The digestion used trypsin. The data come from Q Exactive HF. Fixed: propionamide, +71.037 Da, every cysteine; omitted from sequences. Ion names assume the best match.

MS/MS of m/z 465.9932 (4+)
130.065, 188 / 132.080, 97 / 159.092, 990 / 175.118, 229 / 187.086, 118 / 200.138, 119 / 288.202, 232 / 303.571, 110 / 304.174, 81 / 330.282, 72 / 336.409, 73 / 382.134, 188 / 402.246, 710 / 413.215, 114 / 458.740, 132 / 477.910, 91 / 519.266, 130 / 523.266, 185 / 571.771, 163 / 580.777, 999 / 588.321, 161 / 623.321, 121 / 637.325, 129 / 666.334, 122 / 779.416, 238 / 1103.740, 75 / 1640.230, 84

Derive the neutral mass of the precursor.
1859.944 Da = 4 × (m/z − 1.00728).

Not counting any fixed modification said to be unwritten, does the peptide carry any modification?
No modification to report.

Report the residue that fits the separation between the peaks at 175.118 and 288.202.
Difference 113.084, in line with leucine or isoleucine (L/I) (residue mass 113.084).

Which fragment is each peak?
y_1 = 175.118, y_2 = 288.202, y_3 = 402.246, y_4 = 588.321, b_2 = 304.174, b_4 = 519.266, b_5 = 666.334, b_6 = 779.416, b_7 2+ = 458.740, b_8 2+ = 523.266, b_9 2+ = 580.777, b_10 2+ = 637.325, b_9-H2O 2+ = 571.771, HED internal = 382.134, imm. W = 159.092

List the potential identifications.
RFNTFIHEDLWNIR
Conf.: almost certain

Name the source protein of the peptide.
Ribonuclease 4 (RNASE4, P15467), residues 69 to 82.

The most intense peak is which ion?
That's b_9 2+ at m/z 580.777, in other words the first 9 residues (RFNTFIHED), charge 2+.

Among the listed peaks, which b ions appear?
b2, b4, b5, b6, b7, b8, b9 and b10.

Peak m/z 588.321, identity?
Ion y_4 is the peak at m/z 588.321: the last 4 residues (WNIR), charge 1+.